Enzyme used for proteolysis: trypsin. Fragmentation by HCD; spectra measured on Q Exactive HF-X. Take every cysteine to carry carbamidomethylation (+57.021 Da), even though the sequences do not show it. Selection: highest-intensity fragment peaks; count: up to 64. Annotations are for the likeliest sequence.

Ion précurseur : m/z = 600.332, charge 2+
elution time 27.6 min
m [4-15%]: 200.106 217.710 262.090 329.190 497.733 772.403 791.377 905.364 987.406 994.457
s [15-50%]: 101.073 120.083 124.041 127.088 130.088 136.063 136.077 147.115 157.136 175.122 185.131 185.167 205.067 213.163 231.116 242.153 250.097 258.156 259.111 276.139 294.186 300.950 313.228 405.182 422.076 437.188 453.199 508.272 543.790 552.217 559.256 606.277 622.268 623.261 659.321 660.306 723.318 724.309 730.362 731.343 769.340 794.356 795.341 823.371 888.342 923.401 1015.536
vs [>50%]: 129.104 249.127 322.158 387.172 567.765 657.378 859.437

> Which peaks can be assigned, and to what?
175.122: y1 +R | 657.378: y5 | 329.190: y5++ | 772.403: y6 +D | 859.437: y7 +S | 1015.536: y9 +GV | 508.272: y9++ | 543.790: y10++ +A | 185.131: b2 +LA | 242.153: b3 +G | 157.136: a2 | 101.073: immonium Q

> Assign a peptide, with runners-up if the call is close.
LAGVSDPEQKR 0.99
Likely co-fragmented peptide: EFQATADNM[+15.9949]R, charge 2, m/z 599.77; its peaks: 322.158: y2 | 405.182: b3 | 622.268: y5 | 723.318: y6 | 794.356: y7